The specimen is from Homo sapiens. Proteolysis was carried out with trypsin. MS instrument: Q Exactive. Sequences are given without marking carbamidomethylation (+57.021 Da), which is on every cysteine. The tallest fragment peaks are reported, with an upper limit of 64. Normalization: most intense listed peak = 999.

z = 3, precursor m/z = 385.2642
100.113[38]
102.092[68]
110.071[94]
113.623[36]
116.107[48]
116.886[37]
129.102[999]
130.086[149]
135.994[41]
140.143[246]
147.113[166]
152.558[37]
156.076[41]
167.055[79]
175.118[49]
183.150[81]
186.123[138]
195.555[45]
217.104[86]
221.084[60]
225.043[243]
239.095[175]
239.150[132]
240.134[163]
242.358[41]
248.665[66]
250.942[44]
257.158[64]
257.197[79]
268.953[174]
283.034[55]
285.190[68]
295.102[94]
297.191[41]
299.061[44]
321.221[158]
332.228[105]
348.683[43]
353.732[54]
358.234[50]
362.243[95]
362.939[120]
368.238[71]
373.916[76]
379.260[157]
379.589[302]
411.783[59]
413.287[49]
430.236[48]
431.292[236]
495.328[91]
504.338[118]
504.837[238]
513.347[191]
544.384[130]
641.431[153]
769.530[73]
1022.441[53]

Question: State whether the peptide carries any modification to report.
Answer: No, none to report.

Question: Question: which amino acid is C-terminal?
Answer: K, that is, lysine.

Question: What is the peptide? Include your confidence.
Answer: KQKKPLVGKK, very high

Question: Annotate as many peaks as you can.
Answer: 129.102: y1-18, 130.086: y1-17, 147.113: y1, 186.123: internal-GK, 239.150: b2-18, 240.134: b2-17, 248.665: b4-17^2, 257.158: b2, 257.197: y2-18, 285.190: internal-VGK, 297.191: b5-17^2, 321.221: y6^2, 332.228: y3, 353.732: b6-17^2, 362.243: b6^2, 379.260: parent-18^3, 379.589: parent-17^3, 411.783: b7^2, 413.287: y4-18, 431.292: y4, 495.328: b9-18^2, 504.338: b9^2, 504.837: y9-17^2, 513.347: b4, 544.384: y5, 641.431: y6, 769.530: y7

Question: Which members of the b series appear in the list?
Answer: b2, b4, b6, b7 and b9.

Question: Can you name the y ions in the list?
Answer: y1, y3, y4, y5, y6 and y7.

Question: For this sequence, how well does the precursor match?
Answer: Theory gives m/z 385.2642; the error is then +0.1 ppm.

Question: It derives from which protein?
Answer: Large ribosomal subunit protein uL4 (RPL4, P36578), residues 391 to 400.